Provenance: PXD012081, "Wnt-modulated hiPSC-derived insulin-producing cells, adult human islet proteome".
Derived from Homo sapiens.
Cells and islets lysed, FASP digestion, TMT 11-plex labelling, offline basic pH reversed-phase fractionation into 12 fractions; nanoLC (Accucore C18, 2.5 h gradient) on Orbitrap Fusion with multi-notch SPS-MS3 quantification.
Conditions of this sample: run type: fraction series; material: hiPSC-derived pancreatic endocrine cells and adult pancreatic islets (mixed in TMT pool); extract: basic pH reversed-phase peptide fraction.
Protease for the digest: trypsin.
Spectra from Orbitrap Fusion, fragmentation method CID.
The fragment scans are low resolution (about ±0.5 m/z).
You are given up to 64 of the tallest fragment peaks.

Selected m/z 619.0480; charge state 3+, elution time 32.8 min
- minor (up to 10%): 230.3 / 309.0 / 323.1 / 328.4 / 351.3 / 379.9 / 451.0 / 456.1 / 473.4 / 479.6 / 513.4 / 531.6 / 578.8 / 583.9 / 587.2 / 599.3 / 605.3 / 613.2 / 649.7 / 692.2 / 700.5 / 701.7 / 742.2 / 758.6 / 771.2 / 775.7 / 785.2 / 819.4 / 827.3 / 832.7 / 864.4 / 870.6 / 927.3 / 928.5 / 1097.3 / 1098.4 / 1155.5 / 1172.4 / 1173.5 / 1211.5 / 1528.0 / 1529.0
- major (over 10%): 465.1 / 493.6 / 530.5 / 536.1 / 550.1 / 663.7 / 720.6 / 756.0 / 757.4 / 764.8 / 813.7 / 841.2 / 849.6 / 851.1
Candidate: (tmt)-GEK(tmt)GDPGLIGPK(tmt)
Reliability: high, 99%
PTMs: a TMT 6/10/11-plex tag on the N-terminus, a TMT 6/10/11-plex tag on K3 and a TMT 6/10/11-plex tag on K12
Formula: C75[13C]12H146N17[15N]3O23
Calculated mass: 1854.1183 Da
Mass error: +2.1 ppm
Bond coverage: 5 of 11
Source protein: Adiponectin (ADIPOQ, Q15848)
Protein's organism: Homo sapiens
Residues the ladder does not order: K3-P6, G7-I9, P11-K12
Assigned peaks:
ion	m/z
y(2)	473.4
y(3)	530.5
y(6)	813.7
y(10)²⁺	720.6
y(11)²⁺	785.2
b(9)²⁺	663.7
b(10)²⁺	692.2
y(3) isotope	531.6